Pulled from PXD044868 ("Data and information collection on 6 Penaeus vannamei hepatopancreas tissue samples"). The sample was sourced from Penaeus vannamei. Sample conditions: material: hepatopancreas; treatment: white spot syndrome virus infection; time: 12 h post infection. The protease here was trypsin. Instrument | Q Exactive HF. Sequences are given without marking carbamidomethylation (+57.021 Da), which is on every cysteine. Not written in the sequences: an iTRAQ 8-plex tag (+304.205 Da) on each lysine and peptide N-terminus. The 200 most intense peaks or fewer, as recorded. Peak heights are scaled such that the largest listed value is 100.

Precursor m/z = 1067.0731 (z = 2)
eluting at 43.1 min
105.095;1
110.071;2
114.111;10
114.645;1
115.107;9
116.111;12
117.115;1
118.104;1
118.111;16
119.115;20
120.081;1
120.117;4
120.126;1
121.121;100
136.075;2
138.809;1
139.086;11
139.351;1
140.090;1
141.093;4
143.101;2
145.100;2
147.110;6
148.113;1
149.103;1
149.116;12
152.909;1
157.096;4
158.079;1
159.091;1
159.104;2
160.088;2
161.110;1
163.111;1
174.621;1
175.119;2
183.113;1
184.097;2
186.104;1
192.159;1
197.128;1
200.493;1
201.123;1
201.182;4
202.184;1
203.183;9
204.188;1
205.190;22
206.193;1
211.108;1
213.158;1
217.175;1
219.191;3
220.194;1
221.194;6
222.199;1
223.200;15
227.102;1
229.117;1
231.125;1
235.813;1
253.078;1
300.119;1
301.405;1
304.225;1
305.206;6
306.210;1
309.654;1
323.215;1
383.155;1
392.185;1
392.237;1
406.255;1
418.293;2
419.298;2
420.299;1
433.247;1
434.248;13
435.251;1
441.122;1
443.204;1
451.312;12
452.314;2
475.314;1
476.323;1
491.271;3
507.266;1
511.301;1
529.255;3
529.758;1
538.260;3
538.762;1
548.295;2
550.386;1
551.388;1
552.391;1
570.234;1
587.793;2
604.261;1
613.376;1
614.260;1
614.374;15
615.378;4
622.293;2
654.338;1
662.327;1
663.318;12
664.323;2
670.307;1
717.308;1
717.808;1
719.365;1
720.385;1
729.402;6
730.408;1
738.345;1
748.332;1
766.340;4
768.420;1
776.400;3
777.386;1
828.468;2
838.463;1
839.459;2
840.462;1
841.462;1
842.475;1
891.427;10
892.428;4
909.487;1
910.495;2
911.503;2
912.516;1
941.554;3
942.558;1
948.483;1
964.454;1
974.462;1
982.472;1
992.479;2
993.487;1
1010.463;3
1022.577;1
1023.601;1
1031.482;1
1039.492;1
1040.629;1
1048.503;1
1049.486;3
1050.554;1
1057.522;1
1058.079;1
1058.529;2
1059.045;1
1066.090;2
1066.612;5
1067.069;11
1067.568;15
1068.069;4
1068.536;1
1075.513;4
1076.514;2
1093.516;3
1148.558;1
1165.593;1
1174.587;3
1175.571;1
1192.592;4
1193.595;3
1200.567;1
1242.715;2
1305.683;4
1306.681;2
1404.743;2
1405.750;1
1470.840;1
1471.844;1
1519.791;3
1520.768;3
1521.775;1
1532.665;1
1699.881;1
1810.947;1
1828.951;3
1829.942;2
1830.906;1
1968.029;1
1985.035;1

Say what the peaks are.
451.31 -> y1 +K | 614.37 -> y2 +Y | 729.40 -> y3 +D | 828.47 -> y4 +V | 941.55 -> y5 +L | 1040.63 -> y6 +V | 1242.72 -> y8 +TT | 1470.84 -> y10 +LN[+0.9840] | 1699.88 -> y13 +GGD | 434.25 -> b1 +E | 491.27 -> b2 +G | 548.30 -> b3 +G | 663.32 -> b4 +D | 776.40 -> b5 +L | 891.43 -> b6 +N[+0.9840] | 992.48 -> b7 +T | 1093.52 -> b8 +T | 1192.59 -> b9 +V | 1305.68 -> b10 +L | 1404.74 -> b11 +V | 1023.60 -> y6-NH3 | 974.46 -> b7-H2O | 1075.51 -> b8-H2O | 1174.59 -> b9-H2O | 1175.57 -> b9-NH3 | 406.26 -> a1 | 1058.08 -> p-H2O^2 | 1067.07 -> p^2 | 136.08 -> imm. Y | 114.11 -> reporter | 115.11 -> reporter | 116.11 -> reporter | 117.12 -> reporter | 118.10 -> reporter | 118.11 -> reporter | 119.12 -> reporter | 120.12 -> reporter | 121.12 -> reporter | 435.25 -> b1+i | 452.31 -> y1+i | 615.38 -> y2+i | 664.32 -> b4+i | 730.41 -> y3+i | 892.43 -> b6+i | 942.56 -> y5+i | 993.49 -> b7+i | 1067.57 -> p^2+i | 1068.07 -> p^2+2i | 1076.51 -> b8-H2O+i | 1193.60 -> b9+i | 1306.68 -> b10+i | 1405.75 -> b11+i | 1471.84 -> y10+i

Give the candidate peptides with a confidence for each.
EGGDLN[+0.9840]TTVLVDYK (99%)